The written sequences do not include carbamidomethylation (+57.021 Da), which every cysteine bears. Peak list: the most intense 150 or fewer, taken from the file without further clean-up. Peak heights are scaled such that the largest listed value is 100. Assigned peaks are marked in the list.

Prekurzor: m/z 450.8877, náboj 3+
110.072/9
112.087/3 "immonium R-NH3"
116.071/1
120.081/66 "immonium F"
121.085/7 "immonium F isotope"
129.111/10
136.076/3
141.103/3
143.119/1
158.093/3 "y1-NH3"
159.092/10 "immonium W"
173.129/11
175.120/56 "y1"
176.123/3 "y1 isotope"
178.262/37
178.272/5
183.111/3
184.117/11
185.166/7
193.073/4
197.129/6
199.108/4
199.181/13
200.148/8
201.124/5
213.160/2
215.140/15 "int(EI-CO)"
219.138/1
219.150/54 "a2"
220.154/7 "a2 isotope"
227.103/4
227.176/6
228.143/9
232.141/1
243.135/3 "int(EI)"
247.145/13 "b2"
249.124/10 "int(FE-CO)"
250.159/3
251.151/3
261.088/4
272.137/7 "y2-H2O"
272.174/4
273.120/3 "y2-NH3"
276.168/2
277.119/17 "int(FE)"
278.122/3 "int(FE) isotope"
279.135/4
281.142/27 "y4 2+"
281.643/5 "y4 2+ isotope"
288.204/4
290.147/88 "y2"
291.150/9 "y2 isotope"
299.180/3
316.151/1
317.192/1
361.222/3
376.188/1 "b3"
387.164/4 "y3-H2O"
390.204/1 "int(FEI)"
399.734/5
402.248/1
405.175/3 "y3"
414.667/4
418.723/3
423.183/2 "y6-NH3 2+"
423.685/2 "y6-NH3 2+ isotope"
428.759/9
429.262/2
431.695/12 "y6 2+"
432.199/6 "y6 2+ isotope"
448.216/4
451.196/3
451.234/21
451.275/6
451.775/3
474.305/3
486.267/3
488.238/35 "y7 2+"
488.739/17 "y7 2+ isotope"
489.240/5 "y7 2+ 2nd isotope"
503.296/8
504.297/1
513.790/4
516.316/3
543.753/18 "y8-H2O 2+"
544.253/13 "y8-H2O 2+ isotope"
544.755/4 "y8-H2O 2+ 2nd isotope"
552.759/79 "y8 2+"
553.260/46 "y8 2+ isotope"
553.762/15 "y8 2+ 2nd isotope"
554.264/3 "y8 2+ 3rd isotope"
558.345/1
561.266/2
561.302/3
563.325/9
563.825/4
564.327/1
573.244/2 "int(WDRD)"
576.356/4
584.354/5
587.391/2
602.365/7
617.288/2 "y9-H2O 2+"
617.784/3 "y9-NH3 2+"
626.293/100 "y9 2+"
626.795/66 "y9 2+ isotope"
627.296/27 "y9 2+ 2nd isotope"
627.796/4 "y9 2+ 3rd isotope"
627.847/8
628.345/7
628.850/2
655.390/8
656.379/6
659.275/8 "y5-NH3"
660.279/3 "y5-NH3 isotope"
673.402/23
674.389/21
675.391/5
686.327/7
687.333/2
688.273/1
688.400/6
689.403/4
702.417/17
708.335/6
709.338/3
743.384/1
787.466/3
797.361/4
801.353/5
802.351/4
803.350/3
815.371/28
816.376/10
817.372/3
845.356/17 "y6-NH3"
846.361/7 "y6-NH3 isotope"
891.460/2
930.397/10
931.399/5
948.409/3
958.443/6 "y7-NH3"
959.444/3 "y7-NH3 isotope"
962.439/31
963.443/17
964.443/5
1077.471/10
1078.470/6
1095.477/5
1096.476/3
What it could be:
1) VFEIWDRDDR, probability 0.99
Modified residues: none | Formula: C60H87N17O19 | Calculated monoisotopic mass: 1349.6364 Da | Error: +3.6 ppm | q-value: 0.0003 | Order not shown by the fragments: W5-D6

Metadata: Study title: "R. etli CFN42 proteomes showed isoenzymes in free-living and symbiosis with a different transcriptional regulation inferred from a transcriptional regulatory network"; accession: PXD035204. The sample under study is from Rhizobium etli CFN 42. The protein sample was treated with trypsin for digestion. Recorded with HCD fragmentation (instrument: LTQ).